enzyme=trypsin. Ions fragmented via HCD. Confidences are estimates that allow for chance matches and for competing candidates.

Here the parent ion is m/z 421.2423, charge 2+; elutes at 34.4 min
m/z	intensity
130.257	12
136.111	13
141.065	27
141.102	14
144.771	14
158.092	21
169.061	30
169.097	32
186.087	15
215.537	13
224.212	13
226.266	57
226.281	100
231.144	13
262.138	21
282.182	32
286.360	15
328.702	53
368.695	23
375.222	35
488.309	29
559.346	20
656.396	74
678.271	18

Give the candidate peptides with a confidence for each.
ANPAILDK
Est. probability: 0.99

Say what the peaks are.
141.102: internal-PA-CO, 158.092: a2, 169.061: b2-NH3, 169.097: internal-PA, 186.087: b2, 262.138: y2, 282.182: internal-PAI, 328.702: y6^2, 375.222: y3, 488.309: y4, 559.346: y5, 656.396: y6